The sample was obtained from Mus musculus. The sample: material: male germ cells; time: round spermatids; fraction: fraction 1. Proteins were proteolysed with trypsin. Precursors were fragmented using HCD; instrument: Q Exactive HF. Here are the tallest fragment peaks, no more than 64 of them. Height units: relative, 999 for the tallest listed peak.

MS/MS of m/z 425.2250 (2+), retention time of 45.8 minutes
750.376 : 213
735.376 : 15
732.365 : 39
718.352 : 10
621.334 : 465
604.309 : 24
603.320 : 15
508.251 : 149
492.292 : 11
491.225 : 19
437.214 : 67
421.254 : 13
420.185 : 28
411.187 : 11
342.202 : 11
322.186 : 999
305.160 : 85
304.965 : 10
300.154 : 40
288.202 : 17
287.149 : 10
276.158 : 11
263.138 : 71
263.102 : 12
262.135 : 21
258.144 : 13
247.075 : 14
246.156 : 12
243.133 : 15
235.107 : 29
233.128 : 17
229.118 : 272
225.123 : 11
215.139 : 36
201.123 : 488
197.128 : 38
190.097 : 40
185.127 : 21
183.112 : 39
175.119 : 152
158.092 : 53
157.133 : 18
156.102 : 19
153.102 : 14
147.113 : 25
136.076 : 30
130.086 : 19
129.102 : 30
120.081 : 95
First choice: VELADFR (confidence 0.99)
Molecular formula: C38H60N10O12; Mass error: -4.4 ppm; Intensity explained: 87%; Protein match: Cilia- and flagella-associated protein 206 (Cfap206, Q6PE87); Location: 390-396; Observed mass: 848.435 Da; Order taken from the database: none
Fragment ions: y2 (322.186); a2 (201.123); y5 (621.334); b2 (229.118); y6 (750.376); y1 (175.119); y4 (508.251); imm F (120.081); y2-NH3 (305.160); y3 (437.214); y1-NH3 (158.092); LAD internal (300.154); y6-H2O (732.365); EL-CO internal (215.139); DF-CO internal (235.107); y3-NH3 (420.185); y5-NH3 (604.309); LA internal (185.127); y4-NH3 (491.225); LA-CO internal (157.133); y5-H2O (603.320); EL internal (243.133); DF internal (263.102); b3 (342.202); EL-H2O internal (225.123)